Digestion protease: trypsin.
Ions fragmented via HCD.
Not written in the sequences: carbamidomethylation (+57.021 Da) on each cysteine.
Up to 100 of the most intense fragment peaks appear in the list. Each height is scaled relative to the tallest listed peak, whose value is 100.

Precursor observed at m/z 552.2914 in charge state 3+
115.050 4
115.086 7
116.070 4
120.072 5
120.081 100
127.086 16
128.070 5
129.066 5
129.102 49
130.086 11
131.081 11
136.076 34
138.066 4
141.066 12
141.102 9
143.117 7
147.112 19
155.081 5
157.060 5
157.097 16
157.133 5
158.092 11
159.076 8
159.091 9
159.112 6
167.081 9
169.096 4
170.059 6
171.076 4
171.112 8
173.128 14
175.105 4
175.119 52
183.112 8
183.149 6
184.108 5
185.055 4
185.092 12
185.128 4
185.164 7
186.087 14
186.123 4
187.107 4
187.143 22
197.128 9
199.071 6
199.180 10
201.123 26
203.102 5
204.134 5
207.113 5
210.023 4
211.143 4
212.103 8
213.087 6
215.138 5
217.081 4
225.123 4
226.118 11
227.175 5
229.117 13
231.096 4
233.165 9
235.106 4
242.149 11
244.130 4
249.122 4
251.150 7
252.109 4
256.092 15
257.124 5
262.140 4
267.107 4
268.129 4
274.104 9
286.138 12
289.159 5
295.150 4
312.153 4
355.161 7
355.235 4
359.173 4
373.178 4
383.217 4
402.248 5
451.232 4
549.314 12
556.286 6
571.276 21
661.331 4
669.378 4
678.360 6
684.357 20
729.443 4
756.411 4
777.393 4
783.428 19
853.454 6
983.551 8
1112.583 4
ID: ASDLGVESIVIGMAHR
Confidence: 99%
PTMs: none | Elemental formula: C70H119N21O23S | Calculated monoisotopic mass: 1653.8508 Da | Matched intensity: 22% | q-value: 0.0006 | Order not shown by the fragments: A1-S2, L4-V6, S8-I9, G12-M13, A14-H15
Labelled peaks: y1 = 175.119, y3 = 383.217, y5 = 571.276, y5(2+) = 286.138, y6 = 684.357, y7 = 783.428, y9 = 983.551, y10 = 1112.583, b2 = 159.076, b3 = 274.104, y1-17 = 158.092, y2-17 = 295.150, y4-17(2+) = 249.122, b2-18 = 141.066, b3-18 = 256.092, a2 = 131.081